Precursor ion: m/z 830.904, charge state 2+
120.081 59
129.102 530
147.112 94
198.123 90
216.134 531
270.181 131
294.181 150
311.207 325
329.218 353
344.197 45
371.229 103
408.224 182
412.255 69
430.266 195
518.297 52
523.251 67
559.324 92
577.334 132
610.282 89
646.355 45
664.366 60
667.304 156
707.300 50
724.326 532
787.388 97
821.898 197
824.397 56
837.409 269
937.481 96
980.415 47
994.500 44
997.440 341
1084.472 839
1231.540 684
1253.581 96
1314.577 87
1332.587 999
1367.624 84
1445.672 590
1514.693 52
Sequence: SKLTFSC[Carbamidomethyl]LGGSDNFK
Posterior probability: 0.99
Mods: carbamidomethylation on C7
Elemental formula: C72H113N19O24S
Protein: Prostaglandin E synthase 3 (PTGES3, Q15185)
Residues: 34-48
Species: Homo sapiens
Fragment matches: imm. F at 120.081, y1-H2O at 129.102, y1 at 147.112, b2-H2O at 198.123, b2 at 216.134, y2 at 294.181, b3-H2O at 311.207, b3 at 329.218, y3 at 408.224, b4-H2O at 412.255, b4 at 430.266, y4 at 523.251, b5-H2O at 559.324, b5 at 577.334, y5 at 610.282, b6-H2O at 646.355, b6 at 664.366, y6 at 667.304, y7-NH3 at 707.300, y7 at 724.326, y14++ at 787.388, p-H2O++ at 821.898, b7 at 824.397, y8 at 837.409, b8 at 937.481, y9-NH3 at 980.415, b9 at 994.500, y9 at 997.440, y10 at 1084.472, y11 at 1231.540, b12 at 1253.581, y12-H2O at 1314.577, y12 at 1332.587, b13 at 1367.624, y13 at 1445.672, b14 at 1514.693

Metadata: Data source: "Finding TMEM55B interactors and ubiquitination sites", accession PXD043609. Biological source: Homo sapiens. Sample details: strain: U2OS; material: cells; genotype: overexpression of TMEM55B-GFP; extract: GFP immunoprecipitation, gel bands. Enzyme used for proteolysis: trypsin. Fragmentation: HCD; instrument: Orbitrap Fusion Lumos.